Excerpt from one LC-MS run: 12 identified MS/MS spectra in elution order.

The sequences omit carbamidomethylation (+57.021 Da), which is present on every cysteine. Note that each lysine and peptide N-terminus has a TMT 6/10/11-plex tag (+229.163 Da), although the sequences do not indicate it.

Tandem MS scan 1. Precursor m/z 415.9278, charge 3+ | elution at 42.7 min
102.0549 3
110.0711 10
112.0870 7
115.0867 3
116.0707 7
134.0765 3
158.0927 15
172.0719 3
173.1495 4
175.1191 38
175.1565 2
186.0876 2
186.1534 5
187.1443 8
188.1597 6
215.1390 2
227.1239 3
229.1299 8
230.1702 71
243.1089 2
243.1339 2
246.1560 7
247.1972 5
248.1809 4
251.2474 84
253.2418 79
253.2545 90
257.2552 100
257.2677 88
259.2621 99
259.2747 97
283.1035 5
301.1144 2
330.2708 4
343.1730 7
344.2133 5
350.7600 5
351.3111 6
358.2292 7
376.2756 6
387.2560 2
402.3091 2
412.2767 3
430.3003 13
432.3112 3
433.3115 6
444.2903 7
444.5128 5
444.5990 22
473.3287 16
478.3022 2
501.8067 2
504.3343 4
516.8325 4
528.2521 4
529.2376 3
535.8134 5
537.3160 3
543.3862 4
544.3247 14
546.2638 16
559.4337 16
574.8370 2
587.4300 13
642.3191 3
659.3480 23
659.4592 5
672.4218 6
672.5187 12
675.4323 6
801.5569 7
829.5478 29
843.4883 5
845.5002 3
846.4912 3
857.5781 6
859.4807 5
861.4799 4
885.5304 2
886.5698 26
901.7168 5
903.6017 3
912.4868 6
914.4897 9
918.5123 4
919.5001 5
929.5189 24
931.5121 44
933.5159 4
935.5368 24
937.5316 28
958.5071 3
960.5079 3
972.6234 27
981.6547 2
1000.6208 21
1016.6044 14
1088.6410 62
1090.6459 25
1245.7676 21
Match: KIEGNAR - 95%
Molecular formula: C48[13C]8H98N14[15N]2O15 | Measured neutral mass: 1244.762 Da
Explained peaks:
| m/z | ion |
|---|---|
| 102.0549 | imm E |
| 112.0870 | imm R-NH3 |
| 158.0927 | y1-NH3 |
| 175.1191 | y1 |
| 229.1299 | y2-NH3 |
| 230.1702 | tag ion |
| 246.1560 | y2 |
| 343.1730 | y3-NH3 |
| 350.7600 | b2++ |
| 528.2521 | y5-H2O |
| 529.2376 | y5-NH3 |
| 546.2638 | y5 |
| 559.4337 | a1 |
| 587.4300 | b1 |
| 642.3191 | y6-NH3 |
| 659.3480 | y6 |
| 672.5187 | a2 |
| 801.5569 | a3 |
| 829.5478 | b3 |
| 886.5698 | b4 |
| 972.6234 | a5 |
| 1000.6208 | b5 |
| 1245.7676 | p |

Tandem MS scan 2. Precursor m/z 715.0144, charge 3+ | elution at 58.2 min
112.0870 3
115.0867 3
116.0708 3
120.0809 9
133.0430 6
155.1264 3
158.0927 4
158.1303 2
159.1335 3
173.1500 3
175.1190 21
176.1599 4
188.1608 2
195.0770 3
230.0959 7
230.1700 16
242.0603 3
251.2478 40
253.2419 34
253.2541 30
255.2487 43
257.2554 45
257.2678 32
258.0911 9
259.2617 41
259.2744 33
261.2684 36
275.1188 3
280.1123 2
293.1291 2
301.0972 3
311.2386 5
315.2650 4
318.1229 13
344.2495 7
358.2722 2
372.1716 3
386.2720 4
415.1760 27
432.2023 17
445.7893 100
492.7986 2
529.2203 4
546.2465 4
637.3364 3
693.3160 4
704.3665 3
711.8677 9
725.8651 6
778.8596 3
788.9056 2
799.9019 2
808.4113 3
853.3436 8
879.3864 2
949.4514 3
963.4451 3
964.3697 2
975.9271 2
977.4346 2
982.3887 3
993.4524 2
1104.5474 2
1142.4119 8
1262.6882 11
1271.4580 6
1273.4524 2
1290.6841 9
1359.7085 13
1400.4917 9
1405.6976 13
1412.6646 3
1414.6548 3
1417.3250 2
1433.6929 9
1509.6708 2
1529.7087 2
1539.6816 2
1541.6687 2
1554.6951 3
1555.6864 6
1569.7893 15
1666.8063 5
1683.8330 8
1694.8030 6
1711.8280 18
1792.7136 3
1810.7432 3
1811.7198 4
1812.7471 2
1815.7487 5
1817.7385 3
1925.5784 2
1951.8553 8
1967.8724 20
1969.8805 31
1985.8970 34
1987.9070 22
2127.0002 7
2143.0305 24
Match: RKEECECFNPCR - 99%
Molecular formula: C82[13C]8H145N25[15N]2O27S3 | Measured neutral mass: 2142.021 Da
Explained peaks:
| m/z | ion |
|---|---|
| 112.0870 | imm R-NH3 |
| 120.0809 | imm F |
| 133.0430 | imm C(cam) |
| 158.0927 | y1-NH3 |
| 175.1190 | y1 |
| 230.1700 | tag ion |
| 318.1229 | y2-NH3 |
| 358.2722 | a1 |
| 386.2720 | b1 |
| 415.1760 | y3-NH3 |
| 432.2023 | y3 |
| 492.7986 | b4-NH3++ |
| 529.2203 | y4-NH3 |
| 546.2465 | y4 |
| 637.3364 | b6-NH3++ |
| 693.3160 | y5 |
| 725.8651 | b7++ |
| 853.3436 | y6 |
| 879.3864 | y11++ |
| 964.3697 | y7-H2O |
| 982.3887 | y7 |
| 1142.4119 | y8 |
| 1262.6882 | a6 |
| 1271.4580 | y9 |
| 1290.6841 | b6 |
| 1400.4917 | y10 |
| 1433.6929 | b7-NH3 |
| 1683.8330 | a9 |
| 1694.8030 | b9-NH3 |
| 1711.8280 | b9 |
| 2143.0305 | p |

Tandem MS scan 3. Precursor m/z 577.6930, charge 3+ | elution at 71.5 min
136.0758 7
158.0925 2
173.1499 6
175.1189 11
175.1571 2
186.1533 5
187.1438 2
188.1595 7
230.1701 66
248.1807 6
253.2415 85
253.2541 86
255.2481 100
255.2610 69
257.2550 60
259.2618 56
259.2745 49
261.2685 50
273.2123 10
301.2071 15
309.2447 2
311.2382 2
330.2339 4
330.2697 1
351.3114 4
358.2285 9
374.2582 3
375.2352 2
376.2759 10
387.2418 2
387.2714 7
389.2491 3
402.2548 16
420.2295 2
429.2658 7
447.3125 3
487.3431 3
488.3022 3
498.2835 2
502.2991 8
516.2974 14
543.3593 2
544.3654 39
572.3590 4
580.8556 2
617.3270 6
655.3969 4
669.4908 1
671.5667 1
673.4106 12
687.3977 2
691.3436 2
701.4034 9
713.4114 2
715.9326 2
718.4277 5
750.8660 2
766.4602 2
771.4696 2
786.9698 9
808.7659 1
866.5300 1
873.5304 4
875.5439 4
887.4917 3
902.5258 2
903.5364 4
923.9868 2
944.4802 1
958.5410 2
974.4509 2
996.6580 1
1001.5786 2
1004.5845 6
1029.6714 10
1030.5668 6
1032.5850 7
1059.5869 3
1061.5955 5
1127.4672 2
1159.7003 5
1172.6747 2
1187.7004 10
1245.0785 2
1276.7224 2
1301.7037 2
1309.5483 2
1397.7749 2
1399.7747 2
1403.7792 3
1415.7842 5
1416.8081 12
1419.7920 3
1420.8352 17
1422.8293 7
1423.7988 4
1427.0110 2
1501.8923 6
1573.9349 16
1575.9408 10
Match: ATIGEKEPAK - 90%
Molecular formula: C69[13C]12H138N15[15N]3O22 | Measured neutral mass: 1730.057 Da
Explained peaks:
| m/z | ion |
|---|---|
| 230.1701 | tag ion |
| 273.2123 | a1 |
| 301.2071 | b1 |
| 374.2582 | a2 |
| 376.2759 | y1 |
| 402.2548 | b2 |
| 447.3125 | y2 |
| 487.3431 | a3 |
| 544.3654 | y3 |
| 572.3590 | b4 |
| 655.3969 | y4-H2O |
| 673.4106 | y4 |
| 701.4034 | b5 |
| 715.9326 | y9++ |
| 1159.7003 | y6 |
| 1187.7004 | b7 |

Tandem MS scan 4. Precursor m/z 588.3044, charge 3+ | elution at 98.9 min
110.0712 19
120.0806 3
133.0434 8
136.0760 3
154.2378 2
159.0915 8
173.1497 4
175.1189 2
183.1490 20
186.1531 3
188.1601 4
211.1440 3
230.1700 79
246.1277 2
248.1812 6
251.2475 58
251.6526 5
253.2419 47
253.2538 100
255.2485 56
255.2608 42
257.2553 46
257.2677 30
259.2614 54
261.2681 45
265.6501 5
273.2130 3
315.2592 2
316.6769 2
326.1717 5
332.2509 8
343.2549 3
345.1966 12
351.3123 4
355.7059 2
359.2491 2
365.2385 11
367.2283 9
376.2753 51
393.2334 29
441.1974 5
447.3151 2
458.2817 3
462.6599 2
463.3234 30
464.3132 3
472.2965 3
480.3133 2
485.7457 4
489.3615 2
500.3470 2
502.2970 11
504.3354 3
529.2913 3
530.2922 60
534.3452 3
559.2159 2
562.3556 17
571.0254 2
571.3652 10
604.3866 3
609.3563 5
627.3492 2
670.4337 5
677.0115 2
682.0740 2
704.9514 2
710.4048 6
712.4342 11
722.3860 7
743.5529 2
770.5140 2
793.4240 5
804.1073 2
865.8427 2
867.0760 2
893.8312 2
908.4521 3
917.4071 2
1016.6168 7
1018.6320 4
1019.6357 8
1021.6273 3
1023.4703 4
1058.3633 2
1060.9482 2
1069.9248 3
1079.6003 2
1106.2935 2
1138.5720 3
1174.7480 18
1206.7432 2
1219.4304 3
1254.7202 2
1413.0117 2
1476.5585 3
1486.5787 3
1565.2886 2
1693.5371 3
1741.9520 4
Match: YHPIDDACWK - 99%
Molecular formula: C75[13C]8H121N17[15N]2O21S | Measured neutral mass: 1761.891 Da
Explained peaks:
| m/z | ion |
|---|---|
| 110.0712 | imm H |
| 133.0434 | imm C(cam) |
| 136.0760 | imm Y |
| 159.0915 | imm W |
| 230.1700 | tag ion |
| 265.6501 | b2++ |
| 326.1717 | internal PID |
| 359.2491 | y1-NH3 |
| 365.2385 | a1 |
| 376.2753 | y1 |
| 393.2334 | b1 |
| 441.1974 | internal PIDD |
| 485.7457 | b6++ |
| 502.2970 | a2 |
| 530.2922 | b2 |
| 562.3556 | y2 |
| 627.3492 | b3 |
| 722.3860 | y3 |
| 793.4240 | y4 |
| 908.4521 | y5 |
| 1023.4703 | y6 |

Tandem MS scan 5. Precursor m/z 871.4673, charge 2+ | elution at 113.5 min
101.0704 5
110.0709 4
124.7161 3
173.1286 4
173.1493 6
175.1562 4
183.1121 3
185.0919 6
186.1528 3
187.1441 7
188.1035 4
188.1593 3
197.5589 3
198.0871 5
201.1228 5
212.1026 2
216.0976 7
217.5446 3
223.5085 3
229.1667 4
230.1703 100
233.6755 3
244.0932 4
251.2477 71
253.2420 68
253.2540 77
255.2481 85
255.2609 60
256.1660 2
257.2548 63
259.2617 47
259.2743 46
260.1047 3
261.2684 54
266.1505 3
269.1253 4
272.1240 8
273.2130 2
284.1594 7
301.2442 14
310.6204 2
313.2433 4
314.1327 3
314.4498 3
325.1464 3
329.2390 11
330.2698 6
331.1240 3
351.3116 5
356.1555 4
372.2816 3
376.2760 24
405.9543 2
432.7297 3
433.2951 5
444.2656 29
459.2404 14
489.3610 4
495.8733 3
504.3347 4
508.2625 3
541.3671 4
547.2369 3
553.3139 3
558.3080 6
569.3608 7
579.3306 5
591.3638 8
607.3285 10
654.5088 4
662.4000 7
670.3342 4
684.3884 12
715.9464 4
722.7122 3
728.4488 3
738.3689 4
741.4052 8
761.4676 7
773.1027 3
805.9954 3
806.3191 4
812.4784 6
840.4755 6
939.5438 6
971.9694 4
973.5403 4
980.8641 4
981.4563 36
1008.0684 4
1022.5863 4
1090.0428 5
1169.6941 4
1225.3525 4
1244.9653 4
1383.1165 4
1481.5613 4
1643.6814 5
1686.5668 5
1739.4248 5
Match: VDYMQDVASQK - 90%
Molecular formula: C70[13C]8H126N16[15N]2O24S | Measured neutral mass: 1740.920 Da
Explained peaks:
| m/z | ion |
|---|---|
| 101.0704 | imm Q |
| 230.1703 | tag ion |
| 301.2442 | a1 |
| 329.2390 | b1 |
| 376.2760 | y1 |
| 444.2656 | b2 |
| 504.3347 | y2 |
| 579.3306 | a3 |
| 591.3638 | y3 |
| 607.3285 | b3 |
| 662.4000 | y4 |
| 738.3689 | b4 |
| 761.4676 | y5 |
| 981.4563 | b6 |

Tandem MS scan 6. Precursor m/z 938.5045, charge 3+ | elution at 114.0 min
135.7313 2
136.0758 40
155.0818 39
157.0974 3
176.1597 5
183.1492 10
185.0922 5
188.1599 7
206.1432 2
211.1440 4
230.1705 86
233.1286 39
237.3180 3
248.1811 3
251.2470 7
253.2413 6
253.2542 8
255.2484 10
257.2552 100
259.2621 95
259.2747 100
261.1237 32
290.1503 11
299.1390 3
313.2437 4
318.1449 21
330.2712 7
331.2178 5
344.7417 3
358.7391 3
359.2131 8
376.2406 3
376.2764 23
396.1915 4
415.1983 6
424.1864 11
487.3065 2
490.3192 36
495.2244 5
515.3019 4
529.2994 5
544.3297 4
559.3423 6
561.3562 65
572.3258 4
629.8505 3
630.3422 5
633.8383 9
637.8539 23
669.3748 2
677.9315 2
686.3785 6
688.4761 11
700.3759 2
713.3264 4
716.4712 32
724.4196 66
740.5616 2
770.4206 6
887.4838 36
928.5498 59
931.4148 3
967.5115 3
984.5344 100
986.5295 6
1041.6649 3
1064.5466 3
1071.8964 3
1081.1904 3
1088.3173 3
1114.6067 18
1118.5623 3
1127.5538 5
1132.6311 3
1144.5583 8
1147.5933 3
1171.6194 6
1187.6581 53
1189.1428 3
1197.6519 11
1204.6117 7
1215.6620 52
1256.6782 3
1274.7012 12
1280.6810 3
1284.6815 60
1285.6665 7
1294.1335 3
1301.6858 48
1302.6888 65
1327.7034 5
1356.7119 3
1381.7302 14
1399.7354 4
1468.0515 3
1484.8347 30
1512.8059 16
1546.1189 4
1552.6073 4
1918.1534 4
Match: EKPDEGTSPIPGYPYYANK - 99%
Molecular formula: C121[13C]12H200N25[15N]3O38 | Measured neutral mass: 2812.492 Da
Explained peaks:
| m/z | ion |
|---|---|
| 136.0758 | imm Y |
| 155.0818 | internal PG |
| 157.0974 | internal SP-CO |
| 183.1492 | internal PI-CO |
| 185.0922 | internal SP |
| 211.1440 | internal PI |
| 230.1705 | tag ion |
| 233.1286 | internal YP-CO |
| 261.1237 | internal YP |
| 318.1449 | internal PGY |
| 331.2178 | a1 |
| 358.7391 | b2++ |
| 359.2131 | b1 |
| 376.2764 | y1 |
| 415.1983 | internal PGYP |
| 424.1864 | internal YPY |
| 490.3192 | y2 |
| 495.2244 | internal PYYA |
| 529.2994 | b5++ |
| 544.3297 | y3-NH3 |
| 561.3562 | y3 |
| 688.4761 | a2 |
| 700.3759 | b9++ |
| 716.4712 | b2 |
| 724.4196 | y4 |
| 887.4838 | y5 |
| 928.5498 | b4 |
| 967.5115 | y6-NH3 |
| 984.5344 | y6 |
| 1114.6067 | b6 |
| 1118.5623 | b16-NH3++ |
| 1147.5933 | y7 |
| 1197.6519 | b7-H2O |
| 1204.6117 | y8 |
| 1215.6620 | b7 |
| 1274.7012 | a8 |
| 1284.6815 | b8-H2O |
| 1285.6665 | b8-NH3 |
| 1302.6888 | b8 |
| 1381.7302 | b9-H2O |
| 1399.7354 | b9 |

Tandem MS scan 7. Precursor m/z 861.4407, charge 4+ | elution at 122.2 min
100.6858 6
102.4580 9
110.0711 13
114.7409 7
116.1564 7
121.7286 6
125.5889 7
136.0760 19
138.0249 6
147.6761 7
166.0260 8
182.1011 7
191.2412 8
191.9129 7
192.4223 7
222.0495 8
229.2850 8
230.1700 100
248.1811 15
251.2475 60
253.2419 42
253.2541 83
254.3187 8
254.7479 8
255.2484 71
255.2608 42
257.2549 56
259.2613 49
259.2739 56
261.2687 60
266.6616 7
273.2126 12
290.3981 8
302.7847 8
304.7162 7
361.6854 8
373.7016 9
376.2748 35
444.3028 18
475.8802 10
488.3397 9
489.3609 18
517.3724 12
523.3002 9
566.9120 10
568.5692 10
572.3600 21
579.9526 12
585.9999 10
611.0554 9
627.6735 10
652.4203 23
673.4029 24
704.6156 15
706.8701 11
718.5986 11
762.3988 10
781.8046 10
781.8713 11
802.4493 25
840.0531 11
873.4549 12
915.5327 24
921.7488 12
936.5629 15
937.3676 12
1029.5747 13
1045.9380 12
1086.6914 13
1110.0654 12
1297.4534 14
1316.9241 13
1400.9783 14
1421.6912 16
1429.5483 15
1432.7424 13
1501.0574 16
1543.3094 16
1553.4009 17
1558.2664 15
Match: TIQTELNPGCDDTKEDCAGGVAYIK - 90%
Molecular formula: C138[13C]12H243N34[15N]3O50S2 | Measured neutral mass: 3441.734 Da
Explained peaks:
| m/z | ion |
|---|---|
| 136.0760 | imm Y |
| 230.1700 | tag ion |
| 376.2748 | y1 |
| 444.3028 | b2 |
| 489.3609 | y2 |
| 572.3600 | b3 |
| 652.4203 | y3 |
| 673.4029 | b4 |
| 718.5986 | y22++++ |
| 802.4493 | b5 |
| 915.5327 | b6 |
| 936.5629 | y7 |
| 1029.5747 | b7 |

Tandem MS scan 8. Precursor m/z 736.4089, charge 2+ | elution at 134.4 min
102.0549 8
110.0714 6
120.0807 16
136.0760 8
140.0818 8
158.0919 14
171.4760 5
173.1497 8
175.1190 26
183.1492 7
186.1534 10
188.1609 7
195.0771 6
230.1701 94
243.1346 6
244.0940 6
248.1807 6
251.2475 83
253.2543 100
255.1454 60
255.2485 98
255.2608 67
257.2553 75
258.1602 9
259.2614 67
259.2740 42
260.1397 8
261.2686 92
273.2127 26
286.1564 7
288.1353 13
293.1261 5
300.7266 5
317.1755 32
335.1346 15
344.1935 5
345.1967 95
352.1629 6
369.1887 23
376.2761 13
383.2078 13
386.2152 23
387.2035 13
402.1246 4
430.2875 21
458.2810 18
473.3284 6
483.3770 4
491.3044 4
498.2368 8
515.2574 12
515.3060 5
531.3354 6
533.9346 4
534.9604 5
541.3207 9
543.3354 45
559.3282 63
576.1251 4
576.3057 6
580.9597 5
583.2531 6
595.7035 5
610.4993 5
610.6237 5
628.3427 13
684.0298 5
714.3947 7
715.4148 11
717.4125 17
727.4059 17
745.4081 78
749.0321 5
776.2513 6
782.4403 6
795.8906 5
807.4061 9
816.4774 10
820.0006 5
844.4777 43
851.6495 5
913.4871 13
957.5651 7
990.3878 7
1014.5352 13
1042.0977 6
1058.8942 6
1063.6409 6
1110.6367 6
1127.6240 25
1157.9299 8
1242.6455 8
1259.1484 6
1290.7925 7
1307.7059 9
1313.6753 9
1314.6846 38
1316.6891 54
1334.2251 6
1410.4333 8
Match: DITWVIENPR - 99%
Molecular formula: C64[13C]4H107N16[15N]O19 | Measured neutral mass: 1470.803 Da
Explained peaks:
| m/z | ion |
|---|---|
| 102.0549 | imm E |
| 158.0919 | y1-NH3 |
| 175.1190 | y1 |
| 230.1701 | tag ion |
| 255.1454 | y2-NH3 |
| 345.1967 | b1 |
| 369.1887 | y3-NH3 |
| 386.2152 | y3 |
| 387.2035 | internal TWV |
| 430.2875 | a2 |
| 458.2810 | b2 |
| 515.2574 | y4 |
| 531.3354 | a3 |
| 541.3207 | b3-H2O |
| 559.3282 | b3 |
| 628.3427 | y5 |
| 717.4125 | a4 |
| 727.4059 | y6 |
| 745.4081 | b4 |
| 816.4774 | a5 |
| 844.4777 | b5 |
| 913.4871 | y7 |
| 957.5651 | b6 |
| 1014.5352 | y8 |
| 1127.6240 | y9 |

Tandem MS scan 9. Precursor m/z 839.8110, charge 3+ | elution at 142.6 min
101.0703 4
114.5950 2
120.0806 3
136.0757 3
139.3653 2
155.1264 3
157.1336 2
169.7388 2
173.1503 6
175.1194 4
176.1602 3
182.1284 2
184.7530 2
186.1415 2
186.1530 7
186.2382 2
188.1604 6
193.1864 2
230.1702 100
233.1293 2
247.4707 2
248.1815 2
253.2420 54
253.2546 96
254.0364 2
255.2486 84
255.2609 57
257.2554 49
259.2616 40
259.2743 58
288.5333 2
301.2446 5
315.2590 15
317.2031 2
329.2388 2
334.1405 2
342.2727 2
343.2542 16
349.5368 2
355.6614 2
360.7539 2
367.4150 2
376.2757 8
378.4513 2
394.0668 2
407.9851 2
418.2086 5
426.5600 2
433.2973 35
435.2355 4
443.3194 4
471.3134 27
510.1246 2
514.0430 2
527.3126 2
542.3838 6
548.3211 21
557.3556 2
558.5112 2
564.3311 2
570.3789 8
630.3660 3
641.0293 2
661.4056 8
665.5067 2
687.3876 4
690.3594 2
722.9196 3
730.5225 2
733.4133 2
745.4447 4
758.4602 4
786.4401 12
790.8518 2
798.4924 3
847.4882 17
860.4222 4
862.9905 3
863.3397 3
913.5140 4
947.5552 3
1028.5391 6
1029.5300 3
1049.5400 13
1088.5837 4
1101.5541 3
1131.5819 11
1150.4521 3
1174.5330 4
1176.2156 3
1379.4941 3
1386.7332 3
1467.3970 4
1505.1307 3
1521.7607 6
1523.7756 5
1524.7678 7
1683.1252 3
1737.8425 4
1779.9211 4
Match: IQVIDDDGKEVWLDGK - 99%
Molecular formula: C105[13C]12H188N23[15N]3O34 | Measured neutral mass: 2516.411 Da
Explained peaks:
| m/z | ion |
|---|---|
| 101.0703 | imm Q |
| 230.1702 | tag ion |
| 315.2590 | a1 |
| 343.2542 | b1 |
| 376.2757 | y1 |
| 433.2973 | y2 |
| 443.3194 | a2 |
| 471.3134 | b2 |
| 542.3838 | a3 |
| 548.3211 | y3 |
| 570.3789 | b3 |
| 661.4056 | y4 |
| 745.4447 | y9++ |
| 786.4401 | b10++ |
| 798.4924 | b5 |
| 847.4882 | y5 |
| 913.5140 | b6 |
| 1028.5391 | b7 |

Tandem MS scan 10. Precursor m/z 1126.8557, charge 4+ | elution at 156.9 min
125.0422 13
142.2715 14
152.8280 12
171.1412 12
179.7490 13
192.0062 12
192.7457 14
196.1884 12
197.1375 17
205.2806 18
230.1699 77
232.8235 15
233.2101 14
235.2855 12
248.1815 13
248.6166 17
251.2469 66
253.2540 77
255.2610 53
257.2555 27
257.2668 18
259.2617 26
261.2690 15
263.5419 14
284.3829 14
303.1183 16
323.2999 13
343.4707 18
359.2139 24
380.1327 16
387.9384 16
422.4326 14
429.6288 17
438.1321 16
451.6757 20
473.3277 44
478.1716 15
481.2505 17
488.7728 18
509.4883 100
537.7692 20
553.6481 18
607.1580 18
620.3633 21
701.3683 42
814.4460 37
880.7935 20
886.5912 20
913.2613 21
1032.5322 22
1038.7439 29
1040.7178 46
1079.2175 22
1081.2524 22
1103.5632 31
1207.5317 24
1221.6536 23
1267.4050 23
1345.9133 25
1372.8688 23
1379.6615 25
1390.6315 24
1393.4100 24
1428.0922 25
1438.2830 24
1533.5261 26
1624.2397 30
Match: EVDQLMSAFENENTESETKIEPQQEVPKLPK - 90%
Molecular formula: C186[13C]16H327N43[15N]4O65S | Measured neutral mass: 4503.394 Da
Explained peaks:
| m/z | ion |
|---|---|
| 230.1699 | tag ion |
| 359.2139 | b1 |
| 473.3277 | y2 |
| 701.3683 | b4 |
| 814.4460 | b5 |
| 1032.5322 | b7 |
| 1040.7178 | y5 |
| 1103.5632 | b8 |
| 1379.6615 | b10 |

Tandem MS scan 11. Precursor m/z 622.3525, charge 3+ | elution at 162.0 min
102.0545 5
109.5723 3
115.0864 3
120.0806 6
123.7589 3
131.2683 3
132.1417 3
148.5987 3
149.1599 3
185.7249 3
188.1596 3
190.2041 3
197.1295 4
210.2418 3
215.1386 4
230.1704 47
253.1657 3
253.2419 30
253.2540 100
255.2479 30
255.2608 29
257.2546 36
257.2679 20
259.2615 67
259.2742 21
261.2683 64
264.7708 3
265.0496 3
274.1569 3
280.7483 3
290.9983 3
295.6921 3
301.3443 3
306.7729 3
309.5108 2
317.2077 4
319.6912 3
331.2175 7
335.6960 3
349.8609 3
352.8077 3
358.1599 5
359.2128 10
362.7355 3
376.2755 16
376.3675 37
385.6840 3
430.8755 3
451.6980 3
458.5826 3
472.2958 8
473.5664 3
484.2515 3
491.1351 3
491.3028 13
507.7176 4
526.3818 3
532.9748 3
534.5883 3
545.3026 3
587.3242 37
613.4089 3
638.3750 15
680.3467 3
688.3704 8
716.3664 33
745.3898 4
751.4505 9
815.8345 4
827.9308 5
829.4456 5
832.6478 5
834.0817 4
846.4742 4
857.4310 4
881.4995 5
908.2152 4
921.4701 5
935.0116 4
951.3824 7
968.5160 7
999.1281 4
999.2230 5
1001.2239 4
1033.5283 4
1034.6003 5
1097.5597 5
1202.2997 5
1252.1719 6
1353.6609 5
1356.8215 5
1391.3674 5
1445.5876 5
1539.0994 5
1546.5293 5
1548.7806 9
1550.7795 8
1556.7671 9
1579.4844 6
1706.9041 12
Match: ELDELRELFDK - 99%
Molecular formula: C78[13C]8H139N17[15N]2O26 | Measured neutral mass: 1864.036 Da
Explained peaks:
| m/z | ion |
|---|---|
| 102.0545 | imm E |
| 120.0806 | imm F |
| 230.1704 | tag ion |
| 319.6912 | y3++ |
| 331.2175 | a1 |
| 359.2128 | b1 |
| 376.2755 | y1 |
| 472.2958 | b2 |
| 491.3028 | y2 |
| 587.3242 | b3 |
| 638.3750 | y3 |
| 688.3704 | y9-H2O++ |
| 716.3664 | b4 |
| 745.3898 | b10++ |
| 751.4505 | y4 |
| 829.4456 | b5 |
| 968.5160 | b6-NH3 |
| 1097.5597 | b7-NH3 |

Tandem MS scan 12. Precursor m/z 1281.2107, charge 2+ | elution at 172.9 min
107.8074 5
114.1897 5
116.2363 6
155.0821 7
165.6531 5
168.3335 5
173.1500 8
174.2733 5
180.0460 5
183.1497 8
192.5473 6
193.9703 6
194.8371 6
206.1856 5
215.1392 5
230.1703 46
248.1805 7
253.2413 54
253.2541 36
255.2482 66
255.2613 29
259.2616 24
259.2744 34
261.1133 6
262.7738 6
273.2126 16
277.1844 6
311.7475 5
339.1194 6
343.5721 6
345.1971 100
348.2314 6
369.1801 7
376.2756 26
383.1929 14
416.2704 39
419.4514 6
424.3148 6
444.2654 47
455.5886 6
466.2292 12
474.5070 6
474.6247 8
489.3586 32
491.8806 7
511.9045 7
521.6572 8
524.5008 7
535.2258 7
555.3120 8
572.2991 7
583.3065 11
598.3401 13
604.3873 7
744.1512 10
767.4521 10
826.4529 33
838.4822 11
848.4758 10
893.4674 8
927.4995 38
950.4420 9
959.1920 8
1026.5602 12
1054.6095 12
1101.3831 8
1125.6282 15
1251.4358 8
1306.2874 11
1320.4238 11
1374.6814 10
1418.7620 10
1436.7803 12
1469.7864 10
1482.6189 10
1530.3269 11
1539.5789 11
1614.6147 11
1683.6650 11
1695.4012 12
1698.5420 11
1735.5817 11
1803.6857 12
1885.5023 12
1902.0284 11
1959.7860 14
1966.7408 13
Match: DVPGLDTVVPLESTAAYDIK - 99%
Molecular formula: C110[13C]8H191N23[15N]2O37 | Measured neutral mass: 2560.407 Da
Explained peaks:
| m/z | ion |
|---|---|
| 230.1703 | tag ion |
| 345.1971 | b1 |
| 376.2756 | y1 |
| 383.1929 | internal PGLD |
| 416.2704 | a2 |
| 444.2654 | b2 |
| 489.3586 | y2 |
| 583.3065 | internal PGLDTV |
| 598.3401 | b4 |
| 604.3873 | y3 |
| 767.4521 | y4 |
| 826.4529 | b6 |
| 838.4822 | y5 |
| 927.4995 | b7 |
| 1026.5602 | b8 |
| 1125.6282 | b9 |
| 1418.7620 | y11-H2O |
| 1436.7803 | y11 |

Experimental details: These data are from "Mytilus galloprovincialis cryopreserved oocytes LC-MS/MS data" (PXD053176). Source species: Mytilus galloprovincialis. Experimental condition: material: oocytes; multiplexed conditions: seawater control, DMSO 1.5 M, ethylene glycol 1.5 M, each cryoprotectant with flash freezing or monitored slow freezing; fraction: 4. Peptides were produced with trypsin as the protease. The experiment used LTQ Orbitrap Elite as its mass spectrometer.